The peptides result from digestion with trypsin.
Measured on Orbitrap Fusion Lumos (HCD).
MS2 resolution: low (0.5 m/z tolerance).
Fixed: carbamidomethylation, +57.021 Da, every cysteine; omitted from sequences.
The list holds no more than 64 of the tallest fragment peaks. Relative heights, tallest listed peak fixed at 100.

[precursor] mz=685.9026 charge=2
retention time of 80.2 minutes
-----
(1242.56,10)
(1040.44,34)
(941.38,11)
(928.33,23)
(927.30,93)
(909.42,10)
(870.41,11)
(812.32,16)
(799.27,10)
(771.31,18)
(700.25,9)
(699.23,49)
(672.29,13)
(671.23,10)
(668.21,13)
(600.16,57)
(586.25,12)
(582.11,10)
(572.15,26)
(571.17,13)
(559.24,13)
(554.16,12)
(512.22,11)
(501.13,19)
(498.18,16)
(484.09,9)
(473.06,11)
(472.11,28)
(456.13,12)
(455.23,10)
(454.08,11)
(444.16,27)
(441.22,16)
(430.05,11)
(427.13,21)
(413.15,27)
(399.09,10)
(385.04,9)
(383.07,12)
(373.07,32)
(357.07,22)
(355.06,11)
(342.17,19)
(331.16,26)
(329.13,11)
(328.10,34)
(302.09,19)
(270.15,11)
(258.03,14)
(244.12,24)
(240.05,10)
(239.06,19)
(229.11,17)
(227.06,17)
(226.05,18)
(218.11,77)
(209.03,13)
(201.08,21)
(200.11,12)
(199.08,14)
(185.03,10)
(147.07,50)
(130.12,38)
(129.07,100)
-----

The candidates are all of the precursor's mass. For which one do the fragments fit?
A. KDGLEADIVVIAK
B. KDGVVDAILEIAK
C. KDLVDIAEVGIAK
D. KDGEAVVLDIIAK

It's D: KDGEAVVLDIIAK.

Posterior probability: 0.99
Interpreted peaks: y1 +K 147.07 | y2 +A 218.11 | y3 +I 331.16 | y4 +I 444.16 | y5 +D 559.24 | y6 +L 672.29 | y7 +V 771.31 | y8 +V 870.41 | y9 +A 941.38 | y12 +DGE 1242.56 | b2 +KD 244.12 | b4 +GE 430.05 | b5 +A 501.13 | b6 +V 600.16 | b7 +V 699.23 | b8 +L 812.32 | b9 +D 927.30 | b10 +I 1040.44 | y1-H2O 129.07 | b2-H2O 226.05 | b4-NH3 413.15 | b5-NH3 484.09 | b6-H2O 582.11 | b9-H2O 909.42 | a6 572.15 | a7 671.23 | b7 isotope 700.25 | b9 isotope 928.33